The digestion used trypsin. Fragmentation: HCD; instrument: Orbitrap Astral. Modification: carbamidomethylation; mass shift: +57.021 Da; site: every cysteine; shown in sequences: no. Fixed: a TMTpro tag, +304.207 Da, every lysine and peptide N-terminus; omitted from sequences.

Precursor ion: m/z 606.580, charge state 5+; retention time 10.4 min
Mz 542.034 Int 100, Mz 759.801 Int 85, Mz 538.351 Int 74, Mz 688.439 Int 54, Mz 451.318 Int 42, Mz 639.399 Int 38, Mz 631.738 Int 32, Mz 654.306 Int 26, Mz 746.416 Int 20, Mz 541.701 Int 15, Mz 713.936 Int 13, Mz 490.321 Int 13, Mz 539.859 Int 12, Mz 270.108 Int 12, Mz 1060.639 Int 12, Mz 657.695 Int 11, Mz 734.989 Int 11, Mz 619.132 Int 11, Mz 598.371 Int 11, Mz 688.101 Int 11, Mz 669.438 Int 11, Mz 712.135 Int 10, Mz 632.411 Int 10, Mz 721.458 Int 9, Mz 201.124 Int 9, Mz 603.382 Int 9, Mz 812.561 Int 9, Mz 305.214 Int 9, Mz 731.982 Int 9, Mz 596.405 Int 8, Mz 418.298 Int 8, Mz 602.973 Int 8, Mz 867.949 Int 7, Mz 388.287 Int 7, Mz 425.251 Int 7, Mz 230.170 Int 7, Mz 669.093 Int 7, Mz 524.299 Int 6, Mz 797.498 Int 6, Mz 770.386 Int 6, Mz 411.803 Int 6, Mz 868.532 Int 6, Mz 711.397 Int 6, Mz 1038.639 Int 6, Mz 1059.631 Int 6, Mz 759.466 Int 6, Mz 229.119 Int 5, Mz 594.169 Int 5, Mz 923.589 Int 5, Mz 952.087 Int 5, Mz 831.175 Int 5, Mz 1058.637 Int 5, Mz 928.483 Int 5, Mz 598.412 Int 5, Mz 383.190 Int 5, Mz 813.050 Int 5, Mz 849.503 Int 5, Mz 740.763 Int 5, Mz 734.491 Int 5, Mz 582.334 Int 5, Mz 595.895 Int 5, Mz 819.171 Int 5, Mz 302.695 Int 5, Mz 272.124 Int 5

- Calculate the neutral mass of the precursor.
  Evaluating 5 × (m/z − 1.00728) gives 3027.864 Da.

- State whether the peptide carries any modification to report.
  Nope.

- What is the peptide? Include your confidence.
  KIEVIKPGDLGVDLTSK - 98%

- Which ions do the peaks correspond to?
  201.124 int(EV-CO); 229.119 int(EV); 270.108 int(PGD); 272.124 int(GVD); 305.214 cleaved tag; 383.190 int(PGDL); 425.251 y5-H2O(2+); 451.318 y1; 490.321 b3(2+); 538.351 y2; 539.859 b4(2+); 542.034 b6(3+); 596.405 b5(2+); 602.973 prec-H2O(5+); 631.738 b9(3+); 639.399 y3; 669.438 b10(3+); 688.439 b11(3+); 721.458 b12(3+); 759.801 b13(3+); 797.498 b14(3+); 812.561 b6(2+); 831.175 b15(3+); 849.503 y5-H2O

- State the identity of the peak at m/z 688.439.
  The ion b11(3+) gives the peak at m/z 688.439; it corresponds to the first 11 residues (KIEVIKPGDLG), charge 3+.

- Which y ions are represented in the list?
  y1, y2 and y3.